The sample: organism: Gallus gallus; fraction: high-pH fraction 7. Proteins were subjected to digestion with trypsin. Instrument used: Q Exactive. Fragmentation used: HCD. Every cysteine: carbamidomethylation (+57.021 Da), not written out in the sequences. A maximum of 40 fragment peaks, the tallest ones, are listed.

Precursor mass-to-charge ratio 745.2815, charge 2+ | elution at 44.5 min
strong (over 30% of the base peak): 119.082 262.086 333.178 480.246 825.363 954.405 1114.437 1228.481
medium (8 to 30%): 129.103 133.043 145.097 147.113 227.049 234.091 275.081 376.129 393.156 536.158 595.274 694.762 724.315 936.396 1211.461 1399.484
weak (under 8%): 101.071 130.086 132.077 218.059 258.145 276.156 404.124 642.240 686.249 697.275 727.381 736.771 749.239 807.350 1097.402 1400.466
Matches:
1. TCNCETEDFGEK | very strong, 99%
Molecular formula: C58H88N16O26S2
Calculated monoisotopic mass: 1488.5497 Da
Precursor mass error: -0.8 ppm
Matched intensity: 78%
Bonds covered: 11 of 11
Protein: Heterogeneous nuclear ribonucleoprotein U (HNRNPU, A0A8V0XYP5)
Location: 404-415
Species: Gallus gallus
Stretches of unproven order: none
Explained peaks:
y1-H2O: 129.103
y1-NH3: 130.086
immonium C(cam): 133.043
y1: 147.113
a2: 234.091
y2-H2O: 258.145
b2: 262.086
int CN: 275.081
y2: 276.156
y3: 333.178
b3: 376.129
int NCE: 404.124
y4: 480.246
b4: 536.158
y5: 595.274
y11-NH3^2: 686.249
y11^2: 694.762
y6: 724.315
precursor-NH3^2: 736.771
y7-H2O: 807.350
y7: 825.363
y8-H2O: 936.396
y8: 954.405
y9-NH3: 1097.402
y9: 1114.437
y10-NH3: 1211.461
y10: 1228.481